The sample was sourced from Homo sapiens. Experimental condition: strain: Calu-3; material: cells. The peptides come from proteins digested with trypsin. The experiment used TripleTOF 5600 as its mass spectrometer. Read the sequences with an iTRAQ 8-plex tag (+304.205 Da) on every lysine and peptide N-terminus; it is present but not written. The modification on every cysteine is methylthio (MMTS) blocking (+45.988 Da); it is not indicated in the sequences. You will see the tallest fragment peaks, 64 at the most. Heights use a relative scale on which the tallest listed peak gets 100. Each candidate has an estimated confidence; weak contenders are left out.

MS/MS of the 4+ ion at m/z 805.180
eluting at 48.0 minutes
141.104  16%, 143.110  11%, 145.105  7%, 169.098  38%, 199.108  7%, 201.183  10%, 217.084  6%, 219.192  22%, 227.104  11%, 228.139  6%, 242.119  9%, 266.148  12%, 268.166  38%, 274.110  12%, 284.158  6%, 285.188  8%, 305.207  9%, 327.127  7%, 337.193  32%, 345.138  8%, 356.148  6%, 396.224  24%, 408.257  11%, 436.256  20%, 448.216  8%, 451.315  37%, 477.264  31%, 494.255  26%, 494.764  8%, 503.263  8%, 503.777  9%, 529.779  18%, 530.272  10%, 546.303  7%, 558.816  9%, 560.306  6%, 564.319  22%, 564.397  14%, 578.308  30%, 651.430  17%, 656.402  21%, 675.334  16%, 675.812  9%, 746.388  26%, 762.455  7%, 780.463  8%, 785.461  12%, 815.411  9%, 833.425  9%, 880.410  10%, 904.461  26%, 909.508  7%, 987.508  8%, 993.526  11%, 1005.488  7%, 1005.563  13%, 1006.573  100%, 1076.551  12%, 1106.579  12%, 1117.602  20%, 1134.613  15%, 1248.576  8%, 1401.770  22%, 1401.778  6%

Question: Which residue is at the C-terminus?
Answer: K, lysine.

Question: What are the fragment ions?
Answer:
451.315  y1
564.397  y2
651.430  y3
780.463  y4
909.508  y5
1006.573  y6
503.777  y6^2
1134.613  y7
1401.778  y10
477.264  b2
578.308  b3
746.388  b5
833.425  b6
904.461  b7
1005.488  b8
1076.551  b9
1248.576  b11
762.455  y4-18
1117.602  y7-17
558.816  y7-18^2
560.306  b3-18
815.411  b6-18
987.508  b8-18
169.098  PA internal
199.108  TP internal
266.148  PAP internal
284.158  SVP internal
345.138  TAGD internal

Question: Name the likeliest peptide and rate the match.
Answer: GDTPASATAGDTLSVPAPAVQPEESLK [0.99]

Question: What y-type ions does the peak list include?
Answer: y1, y2, y3, y4, y5, y6, y7 and y10.

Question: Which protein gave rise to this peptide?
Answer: Isoform 2 of MICOS complex subunit MIC60 (IMMT, Q16891-2), residues 133 to 159.

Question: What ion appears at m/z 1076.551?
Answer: m/z 1076.551 is assigned as b9, that is, the first 9 residues (GDTPASATA), charge 1+.

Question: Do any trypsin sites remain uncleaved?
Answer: Zero.